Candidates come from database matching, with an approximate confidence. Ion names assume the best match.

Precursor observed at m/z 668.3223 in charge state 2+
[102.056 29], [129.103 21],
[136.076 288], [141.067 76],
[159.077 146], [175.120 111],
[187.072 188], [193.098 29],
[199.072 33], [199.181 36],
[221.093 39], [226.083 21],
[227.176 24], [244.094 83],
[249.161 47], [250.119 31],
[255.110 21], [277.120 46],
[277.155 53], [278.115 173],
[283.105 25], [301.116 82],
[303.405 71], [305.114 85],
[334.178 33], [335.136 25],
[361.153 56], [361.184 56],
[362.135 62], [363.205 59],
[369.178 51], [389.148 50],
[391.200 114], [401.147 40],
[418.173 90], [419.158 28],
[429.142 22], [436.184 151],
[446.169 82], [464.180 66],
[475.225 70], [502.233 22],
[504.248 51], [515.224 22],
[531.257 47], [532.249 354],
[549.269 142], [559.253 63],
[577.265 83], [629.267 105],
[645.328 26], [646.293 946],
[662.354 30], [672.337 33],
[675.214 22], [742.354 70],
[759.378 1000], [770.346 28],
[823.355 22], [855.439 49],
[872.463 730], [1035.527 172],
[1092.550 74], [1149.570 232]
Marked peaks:
m/z 102.056: imm(E)
m/z 136.076: imm(Y)
m/z 159.077: a2
m/z 175.120: y1
m/z 187.072: b2
m/z 193.098: int(GY-CO)
m/z 199.181: int(LI-CO)
m/z 221.093: int(GY)
m/z 226.083: b3-H2O
m/z 227.176: int(LI)
m/z 244.094: b3
m/z 249.161: int(YL-CO)
m/z 277.155: int(YL)
m/z 278.115: int(GGY)
m/z 283.105: b4-H2O
m/z 301.116: b4
m/z 334.178: int(GYL)
m/z 361.184: y3
m/z 391.200: int(GGYL)
m/z 436.184: a5
m/z 446.169: b5-H2O
m/z 464.180: b5
m/z 475.225: y4
m/z 515.224: y5-NH3
m/z 532.249: y5
m/z 549.269: a6
m/z 559.253: b6-H2O
m/z 577.265: b6
m/z 629.267: y6-NH3
m/z 646.293: y6
m/z 672.337: b7-H2O
m/z 742.354: y7-NH3
m/z 759.378: y7
m/z 855.439: y8-NH3
m/z 872.463: y8
m/z 1035.527: y9
m/z 1092.550: y10
m/z 1149.570: y11
Leading candidate: GEGGYLINGNGER
Match probability: 99%
Mods: none
Chemical formula: C55H86N18O21
Calculated mass: 1334.6215 Da
Precursor mass error: +6.4 ppm
Share of listed intensity explained: 84%
Backbone bonds with an ion: 10 of 12
From protein: Succinate dehydrogenase [ubiquinone] flavoprotein subunit, mitochondrial (SdhA, Q94523)
Residues: 310-322
Organism: Drosophila melanogaster
Neutral mass: 1334.630 Da
Residues the ladder does not order: G1-E2, G11-E12

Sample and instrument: The sample under study is from Drosophila melanogaster. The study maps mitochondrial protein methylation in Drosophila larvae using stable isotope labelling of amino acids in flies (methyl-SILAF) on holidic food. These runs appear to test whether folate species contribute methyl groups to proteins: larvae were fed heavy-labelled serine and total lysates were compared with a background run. The peptides come from proteins digested with trypsin. The peptide ions were fragmented by HCD.